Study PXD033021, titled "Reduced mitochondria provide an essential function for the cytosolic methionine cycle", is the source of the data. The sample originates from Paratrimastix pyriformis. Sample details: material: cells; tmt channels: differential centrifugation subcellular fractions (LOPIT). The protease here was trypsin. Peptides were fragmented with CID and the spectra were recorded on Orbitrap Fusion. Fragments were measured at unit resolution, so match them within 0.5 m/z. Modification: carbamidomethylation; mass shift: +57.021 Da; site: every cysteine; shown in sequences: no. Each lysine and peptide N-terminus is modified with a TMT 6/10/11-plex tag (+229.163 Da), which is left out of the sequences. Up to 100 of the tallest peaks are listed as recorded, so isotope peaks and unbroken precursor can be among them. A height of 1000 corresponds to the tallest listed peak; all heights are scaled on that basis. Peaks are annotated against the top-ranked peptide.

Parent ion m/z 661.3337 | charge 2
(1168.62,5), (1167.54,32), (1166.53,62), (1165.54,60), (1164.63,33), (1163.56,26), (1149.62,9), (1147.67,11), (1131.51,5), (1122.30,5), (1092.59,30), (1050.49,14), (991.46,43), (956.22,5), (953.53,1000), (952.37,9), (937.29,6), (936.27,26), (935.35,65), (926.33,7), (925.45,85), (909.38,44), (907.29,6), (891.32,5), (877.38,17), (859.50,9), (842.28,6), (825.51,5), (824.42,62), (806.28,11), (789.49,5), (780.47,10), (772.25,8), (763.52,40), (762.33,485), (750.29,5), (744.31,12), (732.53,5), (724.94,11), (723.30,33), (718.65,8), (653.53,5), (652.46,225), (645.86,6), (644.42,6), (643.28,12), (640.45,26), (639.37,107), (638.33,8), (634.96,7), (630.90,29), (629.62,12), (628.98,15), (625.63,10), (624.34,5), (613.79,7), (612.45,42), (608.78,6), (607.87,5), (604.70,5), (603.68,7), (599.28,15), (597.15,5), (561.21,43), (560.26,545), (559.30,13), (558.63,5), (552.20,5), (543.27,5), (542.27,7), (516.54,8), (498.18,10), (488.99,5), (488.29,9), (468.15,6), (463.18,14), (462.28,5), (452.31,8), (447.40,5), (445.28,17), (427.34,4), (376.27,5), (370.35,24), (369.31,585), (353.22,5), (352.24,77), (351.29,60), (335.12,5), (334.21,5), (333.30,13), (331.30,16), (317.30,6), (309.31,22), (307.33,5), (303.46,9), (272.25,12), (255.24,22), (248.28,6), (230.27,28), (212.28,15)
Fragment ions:
- 369.31: y3
- 762.33: y6
- 991.46: y8
- 560.26: b3
- 723.30: b4
- 824.42: b5
- 953.53: b6
- 255.24: y2-NH3
- 351.29: y3-H2O
- 352.24: y3-NH3
- 935.35: b6-H2O
- 925.45: a6
- 652.46: prec-H2O 2+
- 353.22: y3-NH3 M+1
- 370.35: y3 M+1
- 561.21: b3 M+1
- 763.52: y6 M+1
- 825.51: b5 M+1
- 936.27: b6-H2O M+1
Putative peptide: TNDYTEPPR [0.99]
PTMs: only the fixed ones; Formula: C54[13C]4H89N14[15N]O20; Theoretical neutral mass: 1320.6513 Da; Intensity explained: 76%; Bonds covered: 5 of 8; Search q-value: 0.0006; Source protein: PARP (PAPYR_2628, A0ABQ8UUE4); Protein's organism: Paratrimastix pyriformis; Observed mass: 1320.653 Da; Residues whose order the peaks leave open: N2-D3, P7-R9